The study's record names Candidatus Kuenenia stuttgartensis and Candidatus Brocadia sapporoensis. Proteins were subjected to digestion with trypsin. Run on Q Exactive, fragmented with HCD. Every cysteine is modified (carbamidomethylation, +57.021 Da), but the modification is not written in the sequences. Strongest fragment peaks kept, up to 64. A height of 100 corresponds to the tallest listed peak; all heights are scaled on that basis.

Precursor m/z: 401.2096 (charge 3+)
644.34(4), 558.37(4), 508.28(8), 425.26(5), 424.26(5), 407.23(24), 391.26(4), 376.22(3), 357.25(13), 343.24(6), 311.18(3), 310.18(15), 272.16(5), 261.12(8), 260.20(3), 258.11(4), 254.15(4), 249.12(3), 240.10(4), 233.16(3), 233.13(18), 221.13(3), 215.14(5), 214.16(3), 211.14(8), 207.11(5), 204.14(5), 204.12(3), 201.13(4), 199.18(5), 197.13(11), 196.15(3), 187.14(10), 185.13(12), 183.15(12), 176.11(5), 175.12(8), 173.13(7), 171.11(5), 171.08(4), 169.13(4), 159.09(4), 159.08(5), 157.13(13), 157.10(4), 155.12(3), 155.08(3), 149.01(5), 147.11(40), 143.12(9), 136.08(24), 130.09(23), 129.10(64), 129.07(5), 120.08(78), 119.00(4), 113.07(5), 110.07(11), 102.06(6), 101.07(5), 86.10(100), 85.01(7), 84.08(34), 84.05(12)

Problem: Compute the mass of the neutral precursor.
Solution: Computed: 1200.607 Da. Method: (m/z − 1.00728) × 3.

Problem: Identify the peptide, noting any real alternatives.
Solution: LASSTSFTPYK
How sure: high, 99%

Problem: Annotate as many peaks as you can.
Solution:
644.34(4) [n/a], 558.37(4) [n/a], 508.28(8) [y4], 425.26(5) [n/a], 424.26(5) [n/a], 407.23(24) [y3], 391.26(4) [n/a], 376.22(3) [n/a], 357.25(13) [n/a], 343.24(6) [n/a], 311.18(3) [n/a], 310.18(15) [y2], 272.16(5) [b3], 261.12(8) [int(PY)], 260.20(3) [n/a], 258.11(4) [n/a], 254.15(4) [b3-H2O], 249.12(3) [int(FT)], 240.10(4) [n/a], 233.16(3) [n/a], 233.13(18) [int(PY-CO)], 221.13(3) [int(FT-CO)], 215.14(5) [n/a], 214.16(3) [n/a], 211.14(8) [n/a], 207.11(5) [n/a], 204.14(5) [n/a], 204.12(3) [y3++], 201.13(4) [n/a], 199.18(5) [n/a], 197.13(11) [n/a], 196.15(3) [n/a], 187.14(10) [n/a], 185.13(12) [b2], 183.15(12) [n/a], 176.11(5) [n/a], 175.12(8) [n/a], 173.13(7) [n/a], 171.11(5) [n/a], 171.08(4) [n/a], 169.13(4) [n/a], 159.09(4) [n/a], 159.08(5) [int(AS)], 157.13(13) [a2], 157.10(4) [n/a], 155.12(3) [n/a], 155.08(3) [n/a], 149.01(5) [n/a], 147.11(40) [y1], 143.12(9) [n/a], 136.08(24) [imm. Y], 130.09(23) [y1-NH3], 129.10(64) [y1-H2O], 129.07(5) [n/a], 120.08(78) [imm. F], 119.00(4) [n/a], 113.07(5) [n/a], 110.07(11) [n/a], 102.06(6) [n/a], 101.07(5) [n/a], 86.10(100) [imm. L/I], 85.01(7) [n/a], 84.08(34) [imm. K-NH3], 84.05(12) [n/a]